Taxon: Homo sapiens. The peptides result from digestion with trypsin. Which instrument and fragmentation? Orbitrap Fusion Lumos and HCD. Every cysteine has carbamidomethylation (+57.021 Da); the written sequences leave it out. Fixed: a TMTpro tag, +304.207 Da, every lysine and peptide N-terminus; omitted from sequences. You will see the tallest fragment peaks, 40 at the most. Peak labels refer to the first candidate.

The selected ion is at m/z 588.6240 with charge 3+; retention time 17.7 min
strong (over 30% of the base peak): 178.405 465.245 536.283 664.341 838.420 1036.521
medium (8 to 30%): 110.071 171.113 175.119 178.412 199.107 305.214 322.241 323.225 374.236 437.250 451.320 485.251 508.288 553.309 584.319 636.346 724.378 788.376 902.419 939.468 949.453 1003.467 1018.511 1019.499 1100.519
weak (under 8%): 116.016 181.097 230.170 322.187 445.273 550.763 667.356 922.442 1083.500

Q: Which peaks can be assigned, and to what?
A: 465.245 [b(1)], 1036.521 [y(9)-CH4SO], 536.283 [b(2)], 664.341 [b(3)], 838.420 [y(7)-CH4SO], 724.378 [y(6)-CH4SO], 939.468 [y(8)-CH4SO], 902.419 [y(7)], 1100.519 [y(9)], 636.346 [a(3)], 584.319 [y(4)], 485.251 [y(3)], 175.119 [y(1)], 508.288 [a(2)], 788.376 [y(6)], 1003.467 [y(8)], 305.214 [intact tag], 171.113 [int(PT-CO)], 199.107 [int(PT)], 437.250 [a(1)], 667.356 [y(5)-CH4SO], 322.187 [y(2)], 181.097 [int(PT-H2O)], 550.763 [y(9)++], 1083.500 [y(9)-NH3]

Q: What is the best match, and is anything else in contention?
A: CAQPTNGM(ox)VYFR
How sure: 99%